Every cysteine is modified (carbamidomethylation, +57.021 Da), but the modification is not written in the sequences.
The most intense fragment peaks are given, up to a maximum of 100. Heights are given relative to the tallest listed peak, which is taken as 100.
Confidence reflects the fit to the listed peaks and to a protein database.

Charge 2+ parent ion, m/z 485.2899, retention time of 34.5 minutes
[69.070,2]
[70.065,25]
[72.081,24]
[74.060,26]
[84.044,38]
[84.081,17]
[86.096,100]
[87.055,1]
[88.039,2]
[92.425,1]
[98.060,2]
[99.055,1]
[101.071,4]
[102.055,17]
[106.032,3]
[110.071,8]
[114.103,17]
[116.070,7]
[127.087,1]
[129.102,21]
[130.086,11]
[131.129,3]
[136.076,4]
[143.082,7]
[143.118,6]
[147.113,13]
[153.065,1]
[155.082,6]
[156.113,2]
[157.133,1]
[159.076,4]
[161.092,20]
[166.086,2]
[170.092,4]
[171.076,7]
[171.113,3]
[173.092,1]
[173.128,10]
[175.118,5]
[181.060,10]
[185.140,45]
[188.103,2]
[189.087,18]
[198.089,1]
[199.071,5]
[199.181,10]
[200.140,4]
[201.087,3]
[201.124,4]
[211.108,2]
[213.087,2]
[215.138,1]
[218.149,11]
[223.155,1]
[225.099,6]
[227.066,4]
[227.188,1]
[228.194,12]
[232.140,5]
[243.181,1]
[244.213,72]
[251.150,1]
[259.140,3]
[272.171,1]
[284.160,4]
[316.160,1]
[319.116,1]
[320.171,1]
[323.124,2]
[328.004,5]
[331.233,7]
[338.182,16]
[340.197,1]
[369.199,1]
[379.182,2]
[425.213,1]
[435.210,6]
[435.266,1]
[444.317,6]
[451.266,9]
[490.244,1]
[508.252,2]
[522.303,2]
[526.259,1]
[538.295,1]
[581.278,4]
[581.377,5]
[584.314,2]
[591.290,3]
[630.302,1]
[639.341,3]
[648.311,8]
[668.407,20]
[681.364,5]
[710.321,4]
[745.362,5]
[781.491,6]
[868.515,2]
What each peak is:
y1	147.113
y2	218.149
y3	331.233
y4	444.317
y5	581.377
y6	668.407
y7	781.491
y8	868.515
b2	189.087
b5	526.259
b6	639.341
b6++	320.171
y1-H2O	129.102
y1-NH3	130.086
y2-H2O	200.140
y2-NH3	201.124
b2-H2O	171.076
b3-H2O	284.160
b5-H2O	508.252
a1	74.060
a2	161.092
ISH internal	338.182
SISH internal	425.213
ISHI internal	451.266
immonium K-NH3	84.081
immonium L/I	86.096
immonium H	110.071
ID: TSISHIIAK
Match probability: 99%
Modified residues: none | Monoisotopic mass: 968.5655 Da | Error: -0.2 ppm | Bonds covered: 8 of 8 | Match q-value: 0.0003 | Taxon: Helicobacter pylori

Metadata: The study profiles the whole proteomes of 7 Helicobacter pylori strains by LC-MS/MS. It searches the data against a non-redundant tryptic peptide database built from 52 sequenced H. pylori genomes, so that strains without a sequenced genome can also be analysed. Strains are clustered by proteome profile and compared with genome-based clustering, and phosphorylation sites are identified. The sample: organism: Helicobacter pylori. Digested with trypsin.